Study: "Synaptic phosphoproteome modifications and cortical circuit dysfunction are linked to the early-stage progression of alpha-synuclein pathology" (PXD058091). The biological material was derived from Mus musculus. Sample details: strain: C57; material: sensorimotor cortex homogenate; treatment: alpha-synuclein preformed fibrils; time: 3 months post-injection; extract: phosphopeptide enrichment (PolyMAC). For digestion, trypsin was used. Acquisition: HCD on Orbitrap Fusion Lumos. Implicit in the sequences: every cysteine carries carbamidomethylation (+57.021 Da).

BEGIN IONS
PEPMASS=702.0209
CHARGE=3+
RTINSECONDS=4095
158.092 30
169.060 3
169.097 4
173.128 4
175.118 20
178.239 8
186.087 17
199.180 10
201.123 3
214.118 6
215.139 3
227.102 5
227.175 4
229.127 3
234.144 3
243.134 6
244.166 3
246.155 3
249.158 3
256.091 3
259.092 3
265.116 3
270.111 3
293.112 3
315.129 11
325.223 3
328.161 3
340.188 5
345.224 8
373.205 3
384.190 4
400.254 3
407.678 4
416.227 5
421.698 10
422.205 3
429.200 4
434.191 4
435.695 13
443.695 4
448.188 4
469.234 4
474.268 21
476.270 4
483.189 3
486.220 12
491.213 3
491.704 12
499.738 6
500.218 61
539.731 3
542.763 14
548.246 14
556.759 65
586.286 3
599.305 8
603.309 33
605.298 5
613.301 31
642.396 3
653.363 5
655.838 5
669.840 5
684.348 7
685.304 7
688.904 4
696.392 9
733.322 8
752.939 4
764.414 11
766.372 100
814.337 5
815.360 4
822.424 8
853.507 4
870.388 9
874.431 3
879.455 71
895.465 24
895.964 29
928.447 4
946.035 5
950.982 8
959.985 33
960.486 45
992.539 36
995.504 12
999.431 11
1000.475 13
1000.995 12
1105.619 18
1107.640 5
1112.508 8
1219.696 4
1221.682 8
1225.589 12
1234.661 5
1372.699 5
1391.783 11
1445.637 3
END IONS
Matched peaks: 175.118: y1, 246.155: y2, 345.224: y3, 474.268: y4, 603.309: y5, 766.372: y6, 879.455: y7, 992.539: y8, 1105.619: y9, 1234.661: y10, 764.414: y12 2+, 895.465: y14 2+, 959.985: y15 2+, 995.504: y16 2+, 186.087: b2, 315.129: b3, 733.322: b6, 870.388: b7, 435.695: b7 2+, 999.431: b8, 500.218: b8 2+, 1112.508: b9, 556.759: b9 2+, 1225.589: b10, 613.301: b10 2+, 669.840: b11 2+, 229.127: y2-NH3, 586.286: y5-NH3, 950.982: y15-H2O 2+, 169.060: b2-NH3, 491.213: b8-H2O 2+, 491.704: b8-NH3 2+, 548.246: b9-NH3 2+, 158.092: a2, 199.180: internal LL-CO, 215.139: internal EL-CO, 227.175: internal LL, 243.134: internal EL, 259.092: internal EE, 265.116: internal YE-CO, 293.112: internal YE, 429.200: internal EEVA, 895.964: y14 2+ iso1, 960.486: y15 2+ iso1
Possible peptides:
  NAEFDRHELLIYEEVAR (confidence 0.99)
Monoisotopic mass: 2103.0385 Da
Explained intensity: 74%
Bond coverage: 15 of 16
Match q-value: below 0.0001
Protein: MAGUK p55 subfamily member 2 (Mpp2, Q9WV34)
Location: 328-344
Taxon: Mus musculus
Precursor neutral mass: 2103.041 Da